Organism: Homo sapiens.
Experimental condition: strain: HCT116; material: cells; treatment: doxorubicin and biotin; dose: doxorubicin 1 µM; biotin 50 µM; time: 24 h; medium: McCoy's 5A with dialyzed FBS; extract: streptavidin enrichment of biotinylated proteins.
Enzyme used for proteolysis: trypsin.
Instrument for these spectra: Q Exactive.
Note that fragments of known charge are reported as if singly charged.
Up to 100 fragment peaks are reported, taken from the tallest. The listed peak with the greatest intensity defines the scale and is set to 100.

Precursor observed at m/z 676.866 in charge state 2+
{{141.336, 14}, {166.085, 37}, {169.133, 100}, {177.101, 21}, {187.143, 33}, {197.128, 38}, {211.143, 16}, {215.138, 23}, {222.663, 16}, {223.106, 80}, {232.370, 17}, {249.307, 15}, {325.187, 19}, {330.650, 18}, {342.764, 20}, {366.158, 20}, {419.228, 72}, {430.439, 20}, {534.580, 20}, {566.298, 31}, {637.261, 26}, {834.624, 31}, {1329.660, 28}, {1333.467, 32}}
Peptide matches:
* TLFTNPIFPVGF (0.90)
Monoisotopic mass: 1351.7176 Da
Protein match: Ligand-dependent nuclear receptor-interacting factor 1 (LRIF1, Q5T3J3)
Taxon: Homo sapiens
Precursor neutral mass: 1351.717 Da
Specificity: one end was not made by the enzyme
Order taken from the database: T1-L2, F3-I7, P9-V10
Ions assigned:
223.11	y2
419.23	y4
197.13	b2-18
166.09	y1
187.14	a2
566.30	y5
215.14	b2
325.19	int. NPI
211.14	int. PI